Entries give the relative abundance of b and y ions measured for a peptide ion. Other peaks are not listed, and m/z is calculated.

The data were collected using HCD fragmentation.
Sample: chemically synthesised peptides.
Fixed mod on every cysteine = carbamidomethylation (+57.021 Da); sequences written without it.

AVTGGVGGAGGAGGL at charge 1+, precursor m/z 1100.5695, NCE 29
132.102	0.01 "y(1)"
171.113	0.01 "b(2)"
189.123	0.02 "y(2)"
246.145	0.07 "y(3)"
272.160	0.03 "b(3)"
317.182	0.08 "y(4)"
329.182	0.02 "b(4)"
374.203	0.11 "y(5)"
386.203	0.30 "b(5)"
431.225	0.30 "y(6)"
485.272	0.20 "b(6)"
502.262	0.23 "y(7)"
542.293	0.10 "b(7)"
559.283	0.36 "y(8)"
599.315	0.19 "b(8)"
616.305	1.00 "y(9)"
670.352	0.36 "b(9)"
715.373	0.15 "y(10)"
727.373	0.14 "b(10)"
772.395	0.15 "y(11)"
784.395	0.18 "b(11)"
829.416	0.22 "y(12)"
855.432	0.24 "b(12)"
912.453	0.20 "b(13)"
930.464	0.23 "y(13)"
969.475	0.08 "b(14)"
1029.532	0.01 "y(14)"

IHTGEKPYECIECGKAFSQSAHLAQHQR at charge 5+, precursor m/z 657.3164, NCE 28
175.119	0.21 "y(1)"
251.150	1.00 "b(2)"
303.178	0.12 "y(2)"
352.198	0.11 "b(3)"
440.236	0.11 "y(3)"
445.241	0.12 "y(7)^2+"
568.295	0.25 "y(4)"
609.301	0.11 "y(16)^3+"
631.821	0.22 "y(11)^2+"
639.332	0.66 "y(5)"
652.315	0.12 "y(17)^3+"
705.355	0.16 "y(12)^2+"
740.874	0.43 "y(13)^2+"
743.353	0.26 "y(19)^3+"
752.416	0.30 "y(6)"
786.367	0.18 "y(20)^3+"
833.432	0.14 "y(15)^2+"
840.722	0.08 "y(21)^3+"
844.386	0.50 "b(22)^3+"
873.073	0.29 "y(22)^3+"
913.447	0.14 "y(16)^2+"
977.969	0.16 "y(17)^2+"

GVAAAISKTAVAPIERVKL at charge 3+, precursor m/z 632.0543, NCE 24
132.102	0.33 "y(1)"
157.097	0.18 "b(2)"
228.134	0.18 "b(3)"
258.187	0.03 "y(4)^2+"
260.197	0.09 "y(2)"
299.171	0.09 "b(4)"
370.208	0.13 "b(5)"
400.237	0.03 "b(9)^2+"
427.777	1.00 "y(7)^2+"
435.756	0.08 "b(10)^2+"
463.295	0.34 "y(8)^2+"
483.293	0.08 "b(6)"
485.290	0.19 "b(11)^2+"
515.366	0.03 "y(4)"
520.809	0.08 "b(12)^2+"
570.325	0.06 "b(7)"
644.409	0.10 "y(5)"
662.919	0.08 "y(12)^2+"
706.435	0.17 "y(13)^2+"
762.977	0.16 "y(14)^2+"
768.449	0.03 "b(16)^2+"
798.496	0.17 "y(15)^2+"
799.467	0.08 "b(9)"
834.014	0.16 "y(16)^2+"
854.546	0.85 "y(7)"
869.533	0.27 "y(17)^2+"
870.504	0.38 "b(10)"
925.583	0.15 "y(8)"
969.573	0.19 "b(11)"
1040.610	0.22 "b(12)"